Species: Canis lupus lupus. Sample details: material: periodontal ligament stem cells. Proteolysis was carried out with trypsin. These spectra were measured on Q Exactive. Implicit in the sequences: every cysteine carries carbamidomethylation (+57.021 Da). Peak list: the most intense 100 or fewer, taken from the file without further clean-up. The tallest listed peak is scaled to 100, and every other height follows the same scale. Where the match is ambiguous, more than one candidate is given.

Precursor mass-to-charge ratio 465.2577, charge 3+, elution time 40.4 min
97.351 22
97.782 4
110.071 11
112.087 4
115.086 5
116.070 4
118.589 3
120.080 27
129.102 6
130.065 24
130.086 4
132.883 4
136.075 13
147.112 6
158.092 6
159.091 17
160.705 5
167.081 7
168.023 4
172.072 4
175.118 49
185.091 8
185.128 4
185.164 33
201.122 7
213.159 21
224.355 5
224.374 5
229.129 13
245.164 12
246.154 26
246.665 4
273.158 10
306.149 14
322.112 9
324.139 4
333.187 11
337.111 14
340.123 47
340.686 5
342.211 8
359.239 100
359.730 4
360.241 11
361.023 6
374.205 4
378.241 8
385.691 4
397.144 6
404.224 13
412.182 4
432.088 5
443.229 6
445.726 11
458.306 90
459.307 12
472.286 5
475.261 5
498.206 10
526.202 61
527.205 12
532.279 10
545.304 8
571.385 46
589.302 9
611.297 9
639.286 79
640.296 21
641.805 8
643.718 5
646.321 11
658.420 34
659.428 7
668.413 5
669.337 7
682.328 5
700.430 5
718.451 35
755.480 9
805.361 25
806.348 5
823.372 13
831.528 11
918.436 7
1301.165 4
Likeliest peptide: DSHWLPSLVLAR, probability 0.99
PTMs: none
Elemental formula: C64H100N18O17
Calculated mass: 1392.7514 Da
Mass error: -0.1 ppm
Matched intensity: 64%
Bonds covered: 9 of 11
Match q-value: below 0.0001
Order not fixed by the main ion series: D1-H3
Fragment assignments: 175.12 = y1 +R, 246.15 = y2 +A, 359.24 = y3 +L, 458.31 = y4 +V, 571.39 = y5 +L, 658.42 = y6 +S, 755.48 = y7 +P, 378.24 = y7++, 340.12 = b3 +DSH, 526.20 = b4 +W, 639.29 = b5 +L, 823.37 = b7 +PS, 158.09 = y1-NH3, 229.13 = y2-NH3, 342.21 = y3-NH3, 322.11 = b3-H2O, 805.36 = b7-H2O, 918.44 = b8-H2O, 498.21 = a4, 167.08 = internal PS-H2O, 185.09 = internal PS, 185.13 = internal LA, 185.16 = internal LV-CO, 201.12 = internal SL, 213.16 = internal LV, 110.07 = imm. H, 112.09 = imm. R-NH3, 159.09 = imm. W, 360.24 = y3 iso1, 459.31 = y4 iso1, 527.21 = b4 iso1, 659.43 = y6 iso1